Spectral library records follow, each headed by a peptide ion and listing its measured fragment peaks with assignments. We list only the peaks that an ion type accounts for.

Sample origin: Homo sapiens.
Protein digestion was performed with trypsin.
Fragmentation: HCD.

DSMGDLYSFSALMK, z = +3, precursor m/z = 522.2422
136.077;100 "imm(Y)",
783.412;58 "y7+",
549.310;48 "y5+",
696.379;29 "y6+",
120.082;28 "imm(F)",
304.099;24 "int(MGD)",
278.155;22 "y2+",
207.114;21 "int(SF-CO)",
175.073;21 "a2+",
391.239;15 "y3+",
506.158;14 "b5+",
462.278;12 "y4+",
619.239;12 "b6+",
203.068;11 "b2+",
272.162;11 "int(SAL)",
147.114;10 "y1+",
488.147;10 "b5-H2O+",
946.477;10 "y8+",
316.098;8 "b3-H2O+",
601.231;8 "b6-H2O+",
928.465;8 "y8-H2O+",
391.131;8 "b4+",
235.109;7 "int(SF)",
393.179;6 "int(SFSA)",
286.142;6 "int(GDL)",
129.103;5 "y1-H2O+",
130.087;5 "y1-NH3+",
765.404;5 "y7-H2O+",
288.136;4 "int(FSA-H2O)",
373.120;4 "b4-H2O+",
591.245;4 "a6+",
304.132;4 "int(SFS-H2O)",
191.086;4 "int(SM-CO)",
306.146;4 "int(FSA)",
219.081;3 "int(SM)",
201.125;3 "int(DL-CO)",
229.120;3 "int(DL)",
260.144;3 "y2-H2O+",
403.204;3 "int(SALM)",
383.204;3 "y7-H2O++",
223.109;3 "int(YS-CO)",
251.104;3 "int(YS)",
419.231;3 "int(FSAL)",
185.057;3 "b2-H2O+",
334.109;3 "b3+",
322.143;3 "int(SFS)"
Est. probability: 0.99

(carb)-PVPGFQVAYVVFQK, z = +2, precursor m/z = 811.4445
692.376;100 "y12++ iso1",
691.876;96 "y12++",
141.066;70 "b1+",
1382.744;63 "y12+",
854.476;54 "y7+",
430.208;54 "int(PGFQ)",
953.551;41 "y8+",
529.275;38 "int(PGFQV)",
521.308;37 "y4+",
783.438;36 "y6+",
422.237;35 "y3+",
1081.595;34 "y9+",
212.139;30 "a2+",
600.313;27 "int(PGFQVA)",
120.081;26 "imm(F)",
240.134;24 "b2+",
155.082;21 "int(PG)",
620.372;21 "y5+",
276.133;18 "int(FQ)",
302.150;18 "int(PGF)",
1285.683;18 "y11+",
1064.574;17 "y9-NH3+",
275.171;10 "y2+",
147.113;9 "y1+",
136.076;9 "imm(Y)",
258.145;8 "y2-NH3+",
683.360;8 "y12-NH3++",
334.177;7 "int(VAY)"
Est. probability: 0.99

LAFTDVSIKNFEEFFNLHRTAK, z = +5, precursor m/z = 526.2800
120.081;100 "imm(F)",
129.102;37 "y1-H2O+",
612.358;19 "y5+",
185.128;17 "b2+",
157.133;17 "a2+",
839.485;13 "y7+",
102.055;13 "imm(E)",
493.780;12 "y8++",
567.315;10 "y9++",
249.123;10 "int(FT)",
826.912;9 "y13++",
725.442;9 "y6+",
364.150;9 "int(FTD)",
475.298;9 "y4+",
191.118;8 "int(AF-CO)",
986.554;8 "y8+",
548.270;8 "b5+",
262.118;8 "int(NF)",
632.338;8 "y10++ iso1",
631.835;8 "y10++",
890.959;7 "y14++",
231.113;7 "int(FT-H2O)",
346.140;6 "int(FTD-H2O)",
221.128;6 "int(FT-CO)",
187.108;6 "int(VS)",
818.405;5 "y13-NH3++",
420.246;5 "y7++",
219.113;5 "int(AF)",
622.830;5 "y10-H2O++",
234.123;5 "int(NF-CO)",
147.113;5 "y1+",
201.123;5 "y2-NH3+",
530.261;5 "b5-H2O+",
110.071;4 "imm(H)",
332.196;4 "b3+",
217.080;4 "int(TD)",
277.118;4 "int(FE)",
817.908;4 "y13-H2O++",
770.393;4 "b19+++",
769.891;3 "y12++",
822.461;3 "y7-NH3+",
200.140;3 "y2-H2O+",
1133.620;3 "y9+",
130.086;3 "y1-NH3+",
696.358;3 "y11++",
306.682;3 "y5++",
595.330;3 "y5-NH3+",
319.198;3 "y3+",
391.162;3 "int(NFE)",
215.103;3 "int(DV)"
Est. probability: 0.99

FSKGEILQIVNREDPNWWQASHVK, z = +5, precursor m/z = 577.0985
159.091;100 "imm(W)",
662.347;43 "b6+",
669.365;35 "y6+",
541.307;28 "y5+",
120.080;28 "imm(F)",
855.440;26 "y7+",
652.341;17 "y6-NH3+",
549.264;17 "b5+",
129.102;14 "y1-H2O+",
110.071;13 "imm(H)",
101.071;13 "imm(Q)",
775.435;11 "b7+",
470.270;11 "y4+",
920.976;9 "b16++",
395.202;7 "int(ASHV)",
644.339;7 "b6-H2O+",
214.153;7 "int(LQ-CO)",
903.482;7 "b8+",
626.808;7 "y10++",
933.451;7 "y15++",
242.149;7 "int(LQ)",
1041.526;6 "y8+",
147.112;6 "y1+",
815.425;6 "b14++",
634.349;6 "a6+",
214.117;5 "int(VN)",
212.102;5 "int(PN)",
618.296;5 "y10-NH3++",
651.358;5 "y6-H2O+",
452.246;5 "b8++",
383.235;5 "y3+",
246.180;4 "y2+"
Est. probability: 0.99